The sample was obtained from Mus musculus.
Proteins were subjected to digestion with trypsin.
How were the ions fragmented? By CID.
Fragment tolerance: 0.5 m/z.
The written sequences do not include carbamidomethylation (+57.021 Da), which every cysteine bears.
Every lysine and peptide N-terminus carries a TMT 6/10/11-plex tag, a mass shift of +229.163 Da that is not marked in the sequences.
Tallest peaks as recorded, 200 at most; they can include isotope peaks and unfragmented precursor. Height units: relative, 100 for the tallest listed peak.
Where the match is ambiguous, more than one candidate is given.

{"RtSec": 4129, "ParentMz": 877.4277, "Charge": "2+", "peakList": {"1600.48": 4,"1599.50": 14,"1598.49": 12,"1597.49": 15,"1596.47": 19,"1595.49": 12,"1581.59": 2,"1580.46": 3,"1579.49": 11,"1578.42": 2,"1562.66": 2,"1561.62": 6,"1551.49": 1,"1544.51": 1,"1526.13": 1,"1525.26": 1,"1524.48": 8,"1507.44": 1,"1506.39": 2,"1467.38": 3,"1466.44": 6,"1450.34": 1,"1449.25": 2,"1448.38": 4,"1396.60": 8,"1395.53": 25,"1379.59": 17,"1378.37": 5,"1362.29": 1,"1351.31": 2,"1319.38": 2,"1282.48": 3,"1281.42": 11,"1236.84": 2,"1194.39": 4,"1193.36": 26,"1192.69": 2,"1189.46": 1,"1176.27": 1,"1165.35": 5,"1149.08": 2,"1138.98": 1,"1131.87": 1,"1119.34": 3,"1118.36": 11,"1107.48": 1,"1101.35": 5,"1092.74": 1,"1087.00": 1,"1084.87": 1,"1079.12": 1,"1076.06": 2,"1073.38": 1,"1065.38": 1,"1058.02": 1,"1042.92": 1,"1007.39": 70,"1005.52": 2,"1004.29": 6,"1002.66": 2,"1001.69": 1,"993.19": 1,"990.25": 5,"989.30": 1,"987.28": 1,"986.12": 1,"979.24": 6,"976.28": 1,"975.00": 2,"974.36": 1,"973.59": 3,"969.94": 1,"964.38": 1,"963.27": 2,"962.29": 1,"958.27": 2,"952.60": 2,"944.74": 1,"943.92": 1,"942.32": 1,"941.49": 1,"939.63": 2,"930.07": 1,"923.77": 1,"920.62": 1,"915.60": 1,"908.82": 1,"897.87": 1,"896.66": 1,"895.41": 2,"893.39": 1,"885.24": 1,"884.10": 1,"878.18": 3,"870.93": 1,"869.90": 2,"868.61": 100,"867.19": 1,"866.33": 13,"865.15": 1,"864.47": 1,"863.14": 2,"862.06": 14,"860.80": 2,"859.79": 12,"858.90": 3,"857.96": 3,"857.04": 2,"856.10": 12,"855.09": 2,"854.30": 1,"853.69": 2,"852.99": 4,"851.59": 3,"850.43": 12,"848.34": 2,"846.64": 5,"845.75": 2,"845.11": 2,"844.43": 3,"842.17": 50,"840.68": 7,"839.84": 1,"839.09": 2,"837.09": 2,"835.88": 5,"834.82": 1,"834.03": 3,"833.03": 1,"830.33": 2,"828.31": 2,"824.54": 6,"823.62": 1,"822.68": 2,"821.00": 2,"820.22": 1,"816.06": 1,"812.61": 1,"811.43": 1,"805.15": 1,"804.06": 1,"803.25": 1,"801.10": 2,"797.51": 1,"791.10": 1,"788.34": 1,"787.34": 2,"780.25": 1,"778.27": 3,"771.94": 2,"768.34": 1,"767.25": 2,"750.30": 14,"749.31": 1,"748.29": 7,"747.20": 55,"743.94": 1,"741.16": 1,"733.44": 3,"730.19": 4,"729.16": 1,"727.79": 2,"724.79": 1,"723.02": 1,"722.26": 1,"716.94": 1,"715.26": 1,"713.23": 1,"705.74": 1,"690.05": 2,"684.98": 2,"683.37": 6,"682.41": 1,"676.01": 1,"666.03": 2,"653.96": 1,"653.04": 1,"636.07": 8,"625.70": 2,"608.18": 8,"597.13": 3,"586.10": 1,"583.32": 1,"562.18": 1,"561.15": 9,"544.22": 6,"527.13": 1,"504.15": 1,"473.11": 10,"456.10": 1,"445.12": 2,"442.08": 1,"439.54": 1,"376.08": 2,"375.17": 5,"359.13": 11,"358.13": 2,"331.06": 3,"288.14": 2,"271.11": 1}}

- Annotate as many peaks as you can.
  [(375.17, "y3"), (561.15, "y4"), (747.20, "y5"), (1004.29, "y7"), (1118.36, "y8"), (1281.42, "y9"), (1395.53, "y10"), (359.13, "b1"), (473.11, "b2"), (636.07, "b3"), (750.30, "b4"), (1007.39, "b6"), (1193.36, "b7"), (1379.59, "b8"), (1466.44, "b9"), (1579.49, "b10"), (358.13, "y3-NH3"), (544.22, "y4-NH3"), (730.19, "y5-NH3"), (1101.35, "y8-NH3"), (990.25, "b6-NH3"), (1448.38, "b9-H2O"), (1561.62, "b10-H2O"), (331.06, "a1"), (608.18, "a3"), (868.61, "precursor-H2O 2+"), (562.18, "y4 isotope"), (748.29, "y5 isotope"), (1119.34, "y8 isotope"), (1194.39, "b7 isotope"), (1282.48, "y9 isotope"), (1396.60, "y10 isotope"), (1449.25, "b9-H2O isotope"), (1467.38, "b9 isotope"), (1562.66, "b10-H2O isotope"), (1580.46, "b10 isotope")]

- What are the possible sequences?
  ENYNQEWWSLR
ID confidence: almost certain

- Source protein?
  Angiotensin-converting enzyme (Ace, P09470), residues 1089 to 1099.